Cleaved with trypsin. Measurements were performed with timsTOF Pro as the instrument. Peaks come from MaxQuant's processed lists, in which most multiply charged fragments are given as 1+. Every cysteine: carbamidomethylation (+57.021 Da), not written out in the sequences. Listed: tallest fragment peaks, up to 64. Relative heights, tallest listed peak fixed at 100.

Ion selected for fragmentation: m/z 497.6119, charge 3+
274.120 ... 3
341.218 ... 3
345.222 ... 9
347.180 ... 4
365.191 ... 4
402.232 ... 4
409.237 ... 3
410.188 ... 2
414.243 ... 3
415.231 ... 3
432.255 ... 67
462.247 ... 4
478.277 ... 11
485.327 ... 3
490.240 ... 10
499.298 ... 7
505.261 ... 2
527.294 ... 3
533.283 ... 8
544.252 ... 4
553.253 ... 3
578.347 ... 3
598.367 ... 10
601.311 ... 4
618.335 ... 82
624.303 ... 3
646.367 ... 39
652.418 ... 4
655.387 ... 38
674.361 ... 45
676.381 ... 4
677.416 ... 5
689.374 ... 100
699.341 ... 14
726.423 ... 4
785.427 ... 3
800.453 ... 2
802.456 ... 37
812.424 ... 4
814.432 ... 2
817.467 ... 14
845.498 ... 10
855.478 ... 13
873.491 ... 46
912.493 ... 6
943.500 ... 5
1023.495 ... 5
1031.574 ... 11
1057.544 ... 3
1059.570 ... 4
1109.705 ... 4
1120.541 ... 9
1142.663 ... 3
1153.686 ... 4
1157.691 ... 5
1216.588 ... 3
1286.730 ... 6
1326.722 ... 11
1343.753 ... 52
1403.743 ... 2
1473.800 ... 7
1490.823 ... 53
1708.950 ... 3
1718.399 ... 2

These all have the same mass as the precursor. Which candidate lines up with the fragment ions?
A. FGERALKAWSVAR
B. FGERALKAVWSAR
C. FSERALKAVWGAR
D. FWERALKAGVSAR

Answer A: FGERALKAWSVAR. b and y ions that find a matching peak: 14 for A, 11 for B, 1 for C and 4 for D.

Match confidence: 0.99
Annotation:
274.120  internal WS
345.222  y3
409.237  y7 2+
414.243  y4-H2O
415.231  y4-NH3
432.255  y4
462.247  a4
490.240  b4
544.252  b5-NH3
601.311  y5-NH3
618.335  y5
646.367  a6
674.361  b6
689.374  y6
785.427  b7-NH3
802.456  b7
817.467  y7
845.498  a8
855.478  b8-H2O
873.491  b8
1031.574  a9
1059.570  b9
1157.691  y10
1286.730  y11
1326.722  y12-NH3
1343.753  y12
1490.823  precursor